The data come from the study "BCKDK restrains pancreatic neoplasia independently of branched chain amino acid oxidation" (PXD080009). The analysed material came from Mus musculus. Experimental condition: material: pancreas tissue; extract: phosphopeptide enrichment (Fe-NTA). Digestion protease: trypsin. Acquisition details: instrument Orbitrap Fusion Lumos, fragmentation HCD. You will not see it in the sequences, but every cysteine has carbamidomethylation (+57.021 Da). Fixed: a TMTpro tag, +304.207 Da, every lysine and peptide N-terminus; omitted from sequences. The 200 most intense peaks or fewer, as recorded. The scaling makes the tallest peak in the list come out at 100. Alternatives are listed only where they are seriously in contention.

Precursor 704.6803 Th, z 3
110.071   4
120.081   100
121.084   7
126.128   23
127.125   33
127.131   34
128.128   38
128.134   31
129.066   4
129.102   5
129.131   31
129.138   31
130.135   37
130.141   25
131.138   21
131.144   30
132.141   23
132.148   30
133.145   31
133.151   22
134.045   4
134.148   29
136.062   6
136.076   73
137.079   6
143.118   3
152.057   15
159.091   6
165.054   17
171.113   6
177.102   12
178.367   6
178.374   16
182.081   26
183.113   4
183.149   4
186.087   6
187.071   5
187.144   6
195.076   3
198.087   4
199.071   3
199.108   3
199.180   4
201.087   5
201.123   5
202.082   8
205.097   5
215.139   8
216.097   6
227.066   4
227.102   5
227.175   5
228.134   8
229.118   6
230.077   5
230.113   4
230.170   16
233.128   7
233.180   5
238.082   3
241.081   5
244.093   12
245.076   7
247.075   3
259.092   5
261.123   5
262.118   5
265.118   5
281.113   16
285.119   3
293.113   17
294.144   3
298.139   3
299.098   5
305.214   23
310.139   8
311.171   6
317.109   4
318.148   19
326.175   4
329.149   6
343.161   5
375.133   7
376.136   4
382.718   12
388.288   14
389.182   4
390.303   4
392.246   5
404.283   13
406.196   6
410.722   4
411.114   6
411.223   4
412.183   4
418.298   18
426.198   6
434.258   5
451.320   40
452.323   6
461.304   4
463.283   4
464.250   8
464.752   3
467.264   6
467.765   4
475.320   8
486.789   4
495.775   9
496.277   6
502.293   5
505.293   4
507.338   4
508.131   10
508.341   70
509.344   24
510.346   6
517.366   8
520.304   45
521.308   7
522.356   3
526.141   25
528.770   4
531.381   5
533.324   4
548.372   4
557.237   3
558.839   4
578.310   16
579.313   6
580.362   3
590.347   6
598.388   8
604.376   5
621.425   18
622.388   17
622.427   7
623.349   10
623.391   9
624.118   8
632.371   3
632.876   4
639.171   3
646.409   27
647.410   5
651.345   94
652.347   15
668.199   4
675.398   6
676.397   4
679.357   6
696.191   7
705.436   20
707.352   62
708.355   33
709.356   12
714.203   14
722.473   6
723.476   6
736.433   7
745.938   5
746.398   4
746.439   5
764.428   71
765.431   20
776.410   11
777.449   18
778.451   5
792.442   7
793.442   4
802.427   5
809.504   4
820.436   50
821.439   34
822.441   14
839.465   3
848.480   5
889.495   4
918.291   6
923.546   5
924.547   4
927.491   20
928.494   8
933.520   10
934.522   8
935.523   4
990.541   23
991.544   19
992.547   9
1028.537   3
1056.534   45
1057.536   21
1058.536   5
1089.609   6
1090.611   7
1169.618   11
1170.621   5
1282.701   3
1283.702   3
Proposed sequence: SQMIYEIIDNSQGFY (confidence 0.99)
Modifications: only the fixed ones | Elemental formula: C89[13C]7H143N19[15N]2O30S | Calculated monoisotopic mass: 2111.0206 Da | Error: -0.7 ppm | Species: Mus musculus | Measured neutral mass: 2111.019 Da | Peptide ends: one end was not made by the enzyme
Peak annotations: F immonium 120.081, b3 651.345, Y immonium 136.076, b4 764.428, b6 1056.534, b2 520.304, reporter ion 128.128, reporter ion 130.135, reporter ion 127.131, reporter ion 127.125, reporter ion 133.145, reporter ion 128.134, reporter ion 129.131, reporter ion 129.138, reporter ion 131.144, reporter ion 132.148, reporter ion 134.148, y1 182.081, reporter ion 130.141, cleaved tag 305.214, reporter ion 132.141, reporter ion 126.128, reporter ion 133.151, b6 isotope 1057.536, reporter ion 131.138, b5 927.491, b4 isotope 765.431, b3 isotope 652.347, b7 1169.618, a3 623.349, b5 isotope 928.494, b2 isotope 521.308, F immonium isotope 121.084, a4 736.433, y2 329.149, internal-IYE 406.196, Y immonium isotope 137.079, b1 392.246, b7 isotope 1170.621, internal-DNS-H2O 299.098, internal-IDN 343.161, b2-H2O 502.293, b6 2nd isotope 1058.536, internal-DNS 317.109, b8 1282.701, a6 1028.537, b8 isotope 1283.702